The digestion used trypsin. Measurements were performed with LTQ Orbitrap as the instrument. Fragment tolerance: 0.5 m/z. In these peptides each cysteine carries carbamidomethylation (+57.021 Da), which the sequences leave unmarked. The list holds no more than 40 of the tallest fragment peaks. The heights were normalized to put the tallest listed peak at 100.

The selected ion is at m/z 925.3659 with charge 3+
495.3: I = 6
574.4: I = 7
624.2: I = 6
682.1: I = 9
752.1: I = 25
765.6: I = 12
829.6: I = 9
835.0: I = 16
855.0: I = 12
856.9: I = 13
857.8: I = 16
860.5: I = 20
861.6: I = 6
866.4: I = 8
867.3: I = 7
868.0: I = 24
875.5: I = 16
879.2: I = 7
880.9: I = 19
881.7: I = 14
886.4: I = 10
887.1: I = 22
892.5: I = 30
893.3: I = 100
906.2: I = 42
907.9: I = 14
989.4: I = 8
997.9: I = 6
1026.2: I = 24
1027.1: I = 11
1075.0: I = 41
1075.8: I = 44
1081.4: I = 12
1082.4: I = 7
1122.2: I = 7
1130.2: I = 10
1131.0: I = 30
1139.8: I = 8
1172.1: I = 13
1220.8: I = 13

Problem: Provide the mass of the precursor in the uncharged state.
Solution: The value is 2773.076 Da, the product of (m/z − 1.00728) and 3.

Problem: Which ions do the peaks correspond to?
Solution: 495.3: y7++, 624.2: y9++ +EE, 682.1: y10++ +D, 765.6: y11++ +S(ph), 857.8: y13++ +IA, 906.2: y14++ +P, 1075.0: y17++ +GNS(ph), 1220.8: y19++ +YQ, 752.1: y12-H3PO4++, 997.9: y16-H3PO4++, 1026.2: y17-H3PO4++, 866.4: b8-H3PO4, 892.5: precursor-H3PO4+++

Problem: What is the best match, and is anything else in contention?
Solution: SSCYQGNS(ph)PIAS(ph)DEEDNWWIKK (0.95)

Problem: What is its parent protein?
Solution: Mediator of RNA polymerase II transcription subunit 12 (MED12, H3K2Y6), residues 872 to 893 (not unique: other genes encoding it, 4).

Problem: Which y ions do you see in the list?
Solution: y7, y9, y10, y11, y13, y14, y17 and y19.

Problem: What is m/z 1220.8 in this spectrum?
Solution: The ion y19++ accounts for m/z 1220.8: the last 19 residues (YQGNSPIASDEEDNWWIKK), charge 2+.